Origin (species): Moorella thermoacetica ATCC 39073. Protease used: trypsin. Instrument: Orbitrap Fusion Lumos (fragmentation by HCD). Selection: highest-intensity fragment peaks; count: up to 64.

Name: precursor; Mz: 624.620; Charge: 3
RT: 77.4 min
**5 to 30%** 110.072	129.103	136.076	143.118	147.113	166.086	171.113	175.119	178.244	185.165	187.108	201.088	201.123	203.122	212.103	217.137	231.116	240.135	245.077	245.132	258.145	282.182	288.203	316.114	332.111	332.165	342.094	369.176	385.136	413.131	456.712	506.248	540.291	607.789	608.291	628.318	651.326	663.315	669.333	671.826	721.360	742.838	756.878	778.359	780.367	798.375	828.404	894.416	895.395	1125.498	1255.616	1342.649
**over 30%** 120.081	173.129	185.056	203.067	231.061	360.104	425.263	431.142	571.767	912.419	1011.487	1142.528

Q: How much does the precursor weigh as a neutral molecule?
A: M = (m/z − 1.00728) × 3 = 1870.838 Da.

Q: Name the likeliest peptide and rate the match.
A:
1) DDEAVSIMVNEEDHLR, probability 99%

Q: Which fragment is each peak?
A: 912.42 (y7+); 1011.49 (y8+); 1142.53 (y9+); 231.06 (b2+); 360.10 (b3+); 173.13 (internal SI-CO); 571.77 (y9++); 425.26 (y3+); 203.07 (a2+); 431.14 (b4+); 201.12 (internal SI); 798.38 (y6+); 669.33 (y5+); 671.83 (y11++); 175.12 (y1+); 332.17 (internal SIM); 201.09 (internal EA); 203.12 (internal MV-CO); 1342.65 (y11+); 506.25 (y8++); 895.40 (y7-NH3+); 721.36 (y12++); 456.71 (y7++); 342.09 (b3-H2O+); 245.08 (internal DE); 413.13 (b4-H2O+); 540.29 (y4+); 143.12 (internal AV-CO); 258.15 (internal AVS); 217.14 (internal IM-CO); 288.20 (y2+); 1255.62 (y10+); 316.11 (internal DEA); 110.07 (imm(H)); 245.13 (internal IM); 1125.50 (y9-NH3+); 240.14 (internal AVS-H2O); 171.11 (internal AV); 780.37 (y6-H2O+); 651.33 (y5-H2O+); 187.11 (internal VS); 894.42 (y7-H2O+); 756.88 (y13++); 663.32 (y11-NH3++); 231.12 (internal MV); 332.11 (a3+)

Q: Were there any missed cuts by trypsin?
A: No missed cleavages.

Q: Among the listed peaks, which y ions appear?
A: y1, y2, y3, y4, y5, y6, y7, y8, y9, y10, y11, y12 and y13.